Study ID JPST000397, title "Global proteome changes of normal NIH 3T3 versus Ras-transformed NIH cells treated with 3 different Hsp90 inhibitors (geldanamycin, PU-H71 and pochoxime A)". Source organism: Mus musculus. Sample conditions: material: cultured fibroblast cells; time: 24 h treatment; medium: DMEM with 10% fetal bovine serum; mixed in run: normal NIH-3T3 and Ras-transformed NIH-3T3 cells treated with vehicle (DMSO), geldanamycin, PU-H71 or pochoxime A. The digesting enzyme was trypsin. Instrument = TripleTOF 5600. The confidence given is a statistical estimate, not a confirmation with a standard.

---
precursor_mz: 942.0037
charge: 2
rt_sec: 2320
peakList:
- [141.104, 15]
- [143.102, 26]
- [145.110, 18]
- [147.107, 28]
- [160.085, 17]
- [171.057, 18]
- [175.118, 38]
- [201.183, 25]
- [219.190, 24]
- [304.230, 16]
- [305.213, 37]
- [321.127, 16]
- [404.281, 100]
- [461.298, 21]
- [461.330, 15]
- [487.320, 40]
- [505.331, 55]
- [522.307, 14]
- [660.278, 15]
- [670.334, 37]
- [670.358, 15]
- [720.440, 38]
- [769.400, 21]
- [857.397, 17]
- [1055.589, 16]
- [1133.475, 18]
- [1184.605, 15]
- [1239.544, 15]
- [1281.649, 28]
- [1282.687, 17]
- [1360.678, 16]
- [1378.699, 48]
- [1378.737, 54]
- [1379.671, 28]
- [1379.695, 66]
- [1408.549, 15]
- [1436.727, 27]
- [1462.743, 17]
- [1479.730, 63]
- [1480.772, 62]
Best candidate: [+304.2054]-VTPPEGYDVVTVFR
Certainty: 0.90
Precursor mass error: -11.4 ppm
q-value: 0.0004
Source protein: PDZ and LIM domain protein 1 (Pdlim1, O70400)
Species: Mus musculus
Residues whose order the peaks leave open: E5-D8, T11-F13
Matched peaks: y1 175.118 | tag ion 305.213 | b1 404.281 | b2-H2O 487.320 | b2 505.331 | y4 522.307 | y6 720.440 | y10 1184.605 | y11 1281.649 | y12-H2O 1360.678 | y12 1378.699 | y12 13C 1379.695 | y13-NH3 1462.743 | y13 1479.730